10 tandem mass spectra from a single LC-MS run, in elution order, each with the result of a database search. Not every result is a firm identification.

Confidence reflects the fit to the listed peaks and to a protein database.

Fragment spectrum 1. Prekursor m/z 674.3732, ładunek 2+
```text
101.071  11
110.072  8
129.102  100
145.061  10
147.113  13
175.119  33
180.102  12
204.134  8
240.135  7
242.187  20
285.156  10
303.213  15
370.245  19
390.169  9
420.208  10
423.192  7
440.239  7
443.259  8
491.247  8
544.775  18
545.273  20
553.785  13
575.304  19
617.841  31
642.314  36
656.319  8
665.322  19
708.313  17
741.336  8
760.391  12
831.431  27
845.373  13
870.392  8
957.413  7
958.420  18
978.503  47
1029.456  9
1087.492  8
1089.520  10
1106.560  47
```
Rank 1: IKQFAAQEEKR
Assignment confidence: very high
Close rivals: none in contention
Marked peaks: imm(Q) = 101.071 | y1 = 175.119 | b2 = 242.187 | y2 = 303.213 | b3 = 370.245 | y9-H2O++ = 544.775 | y9-NH3++ = 545.273 | y9++ = 553.785 | y6 = 760.391 | y7 = 831.431 | y8 = 978.503 | y9-NH3 = 1089.520 | y9 = 1106.560

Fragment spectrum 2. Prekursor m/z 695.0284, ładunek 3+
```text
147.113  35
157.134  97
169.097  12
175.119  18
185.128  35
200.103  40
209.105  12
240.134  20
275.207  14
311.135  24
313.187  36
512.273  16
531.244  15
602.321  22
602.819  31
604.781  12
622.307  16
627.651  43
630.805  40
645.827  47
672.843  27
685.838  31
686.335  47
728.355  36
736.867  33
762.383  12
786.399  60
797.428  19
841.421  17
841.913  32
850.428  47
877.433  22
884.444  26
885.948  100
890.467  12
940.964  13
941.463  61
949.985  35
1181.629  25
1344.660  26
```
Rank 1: ALQAQVQYQQQHEQQKK
Assignment confidence: very high
Close rivals: none in contention
Marked peaks: y1 = 147.113 | a2 = 157.134 | b2 = 185.128 | internal-QA = 200.103 | y2 = 275.207 | b3 = 313.187 | y10++ = 672.843 | y11-NH3++ = 728.355 | y11++ = 736.867 | y12++ = 786.399 | y6 = 797.428 | y13-H2O++ = 841.421 | y13-NH3++ = 841.913 | y13++ = 850.428 | y14-NH3++ = 877.433 | y14++ = 885.948 | y15-H2O++ = 940.964 | y15-NH3++ = 941.463 | y15++ = 949.985 | y10 = 1344.660

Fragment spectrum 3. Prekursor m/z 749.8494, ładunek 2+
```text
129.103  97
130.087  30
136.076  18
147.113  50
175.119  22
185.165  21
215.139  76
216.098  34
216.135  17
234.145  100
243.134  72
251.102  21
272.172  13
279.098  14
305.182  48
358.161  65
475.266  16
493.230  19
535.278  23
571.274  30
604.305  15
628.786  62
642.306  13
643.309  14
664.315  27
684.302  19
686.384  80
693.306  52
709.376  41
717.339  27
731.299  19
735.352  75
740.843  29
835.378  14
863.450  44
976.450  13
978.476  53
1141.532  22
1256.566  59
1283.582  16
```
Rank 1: LEDYDKAETEASK
Assignment confidence: very high
Close rivals: none in contention
Marked peaks: y1-H2O = 129.103 | y1-NH3 = 130.087 | imm(Y) = 136.076 | y1 = 147.113 | a2 = 215.139 | y2-H2O = 216.135 | y2 = 234.145 | b2 = 243.134 | internal-DY-CO = 251.102 | internal-DY = 279.098 | y3 = 305.182 | b3 = 358.161 | y5 = 535.278 | y10++ = 571.274 | y11++ = 628.786 | y6 = 664.315 | y12-H2O++ = 684.302 | y12++ = 693.306 | y7-H2O = 717.339 | y7 = 735.352 | p-H2O++ = 740.843 | b7 = 835.378 | y8 = 863.450 | y9 = 978.476 | y10 = 1141.532 | y11 = 1256.566

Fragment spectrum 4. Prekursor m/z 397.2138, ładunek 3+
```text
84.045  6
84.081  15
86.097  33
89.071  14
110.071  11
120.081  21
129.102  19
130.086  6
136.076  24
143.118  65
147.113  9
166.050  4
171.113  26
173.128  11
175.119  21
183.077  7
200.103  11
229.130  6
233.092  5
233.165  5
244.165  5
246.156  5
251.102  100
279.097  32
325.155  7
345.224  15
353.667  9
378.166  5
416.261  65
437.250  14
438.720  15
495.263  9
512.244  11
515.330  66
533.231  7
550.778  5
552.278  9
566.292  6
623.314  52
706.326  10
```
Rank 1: SLGLSDEEIVK
Assignment confidence: low
Close rivals: none in contention
Marked peaks: imm(E-H2O) = 84.045 | imm(K-NH3) = 84.081 | imm(L/I) = 86.097 | y1-H2O = 129.102 | y1-NH3 = 130.086 | y1 = 147.113 | a2 = 173.128 | y9++ = 495.263

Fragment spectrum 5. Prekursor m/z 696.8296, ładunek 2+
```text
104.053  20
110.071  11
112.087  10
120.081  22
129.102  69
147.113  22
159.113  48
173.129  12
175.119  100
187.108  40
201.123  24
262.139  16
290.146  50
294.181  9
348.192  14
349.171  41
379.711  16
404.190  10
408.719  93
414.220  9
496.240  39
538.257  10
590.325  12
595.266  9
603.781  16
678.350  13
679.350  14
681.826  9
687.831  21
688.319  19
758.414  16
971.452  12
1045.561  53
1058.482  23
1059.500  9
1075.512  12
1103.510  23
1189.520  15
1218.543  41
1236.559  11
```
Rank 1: SVMSGDQLREDR
Assignment confidence: high
Close rivals: none in contention
Marked peaks: imm(M) = 104.053 | imm(R-NH3) = 112.087 | a2 = 159.113 | y1 = 175.119 | b2 = 187.108 | y2 = 290.146 | y6++ = 408.719 | y9++ = 538.257 | y10-NH3++ = 595.266 | y10++ = 603.781 | p-H2O++ = 687.831 | p-NH3++ = 688.319 | y8-NH3 = 971.452 | y9-NH3 = 1058.482 | y9 = 1075.512 | b10 = 1103.510 | y10-NH3 = 1189.520 | b11 = 1218.543

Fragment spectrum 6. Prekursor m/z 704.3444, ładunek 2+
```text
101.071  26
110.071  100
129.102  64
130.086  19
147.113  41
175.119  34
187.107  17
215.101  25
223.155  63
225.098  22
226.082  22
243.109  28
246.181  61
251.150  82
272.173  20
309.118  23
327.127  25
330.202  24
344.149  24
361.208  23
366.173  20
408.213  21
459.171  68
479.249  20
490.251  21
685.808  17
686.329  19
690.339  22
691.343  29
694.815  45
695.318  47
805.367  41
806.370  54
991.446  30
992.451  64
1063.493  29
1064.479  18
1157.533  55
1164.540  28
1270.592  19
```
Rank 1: HLDEYASIASSSK
Assignment confidence: very high
Close rivals: none in contention
Marked peaks: imm(H) = 110.071 | y1-H2O = 129.102 | y1-NH3 = 130.086 | y1 = 147.113 | a2 = 223.155 | b2 = 251.150 | b3 = 366.173 | y4 = 408.213 | y5 = 479.249 | y11 = 1157.533 | y12 = 1270.592

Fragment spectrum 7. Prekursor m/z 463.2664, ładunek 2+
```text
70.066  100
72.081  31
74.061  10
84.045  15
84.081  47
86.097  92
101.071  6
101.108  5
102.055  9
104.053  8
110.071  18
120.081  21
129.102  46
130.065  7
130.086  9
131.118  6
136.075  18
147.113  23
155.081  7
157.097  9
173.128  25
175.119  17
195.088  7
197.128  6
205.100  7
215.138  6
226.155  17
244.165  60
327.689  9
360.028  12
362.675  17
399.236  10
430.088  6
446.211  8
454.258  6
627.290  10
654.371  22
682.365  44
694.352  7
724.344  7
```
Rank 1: ERLPWPK
Assignment confidence: high
Close rivals: none in contention
Marked peaks: imm(P) = 70.066 | imm(E-H2O) = 84.045 | imm(K-NH3) = 84.081 | imm(L/I) = 86.097 | imm(K) = 101.108 | a1 = 102.055 | y1-H2O = 129.102 | y1-NH3 = 130.086 | y1 = 147.113 | y2-H2O = 226.155 | y2 = 244.165 | b3 = 399.236 | p-H2O++ = 454.258 | a5 = 654.371 | b5 = 682.365

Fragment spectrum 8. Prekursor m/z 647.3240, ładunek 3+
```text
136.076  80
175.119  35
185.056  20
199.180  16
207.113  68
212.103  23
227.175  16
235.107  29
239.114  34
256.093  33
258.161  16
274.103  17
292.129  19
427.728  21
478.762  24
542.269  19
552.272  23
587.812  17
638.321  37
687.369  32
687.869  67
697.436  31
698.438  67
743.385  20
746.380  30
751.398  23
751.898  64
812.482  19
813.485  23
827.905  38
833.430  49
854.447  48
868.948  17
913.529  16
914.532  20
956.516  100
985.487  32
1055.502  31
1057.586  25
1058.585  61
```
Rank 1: VWPNVEADGSEPTKTPGR
Assignment confidence: low
Close rivals: none in contention
Marked peaks: y1 = 175.119 | y4-NH3++ = 207.113 | a2 = 258.161 | y16+++ = 552.272 | y16++ = 827.905

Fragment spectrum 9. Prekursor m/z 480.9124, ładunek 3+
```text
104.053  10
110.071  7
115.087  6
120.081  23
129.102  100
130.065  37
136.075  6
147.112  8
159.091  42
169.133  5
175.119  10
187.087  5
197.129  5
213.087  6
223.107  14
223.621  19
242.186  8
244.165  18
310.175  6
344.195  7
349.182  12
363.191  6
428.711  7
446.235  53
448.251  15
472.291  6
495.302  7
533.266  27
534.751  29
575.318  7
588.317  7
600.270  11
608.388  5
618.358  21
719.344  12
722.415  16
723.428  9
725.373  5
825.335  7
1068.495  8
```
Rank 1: LKMPDMHVNMPK
Assignment confidence: very high
Close rivals: none in contention
Marked peaks: imm(M) = 104.053 | imm(H) = 110.071 | y1-H2O = 129.102 | y1 = 147.112 | b2 = 242.186 | y2 = 244.165 | y6++ = 363.191 | y7++ = 428.711 | y9++ = 534.751 | y5 = 588.317 | y10++ = 600.270 | y6 = 725.373 | y9 = 1068.495

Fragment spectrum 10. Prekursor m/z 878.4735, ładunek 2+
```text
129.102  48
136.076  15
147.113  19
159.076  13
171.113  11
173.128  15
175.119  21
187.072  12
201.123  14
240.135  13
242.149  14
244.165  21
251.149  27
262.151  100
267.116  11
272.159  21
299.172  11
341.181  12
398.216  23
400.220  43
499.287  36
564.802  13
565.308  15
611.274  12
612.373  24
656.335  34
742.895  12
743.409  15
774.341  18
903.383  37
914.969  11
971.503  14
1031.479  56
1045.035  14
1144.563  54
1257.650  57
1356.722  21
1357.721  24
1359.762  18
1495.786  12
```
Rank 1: TGIQVLLKEYSFDSR
Assignment confidence: high
Close rivals: none in contention
Marked peaks: imm(Y) = 136.076 | b2 = 159.076 | internal-GI = 171.113 | y1 = 175.119 | internal-IQ = 242.149 | a3 = 244.165 | y2 = 262.151 | b3 = 272.159 | internal-GIQ = 299.172 | b4 = 400.220 | b5 = 499.287 | y5 = 611.274 | b6 = 612.373 | y12++ = 742.895 | y6 = 774.341 | y7 = 903.383 | y8 = 1031.479 | y9 = 1144.563 | y10 = 1257.650 | y11 = 1356.722 | y11 isotope = 1357.721

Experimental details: Species listed for the study: Homo sapiens and Mus musculus. The enzyme used for digestion was trypsin. Run on Q Exactive.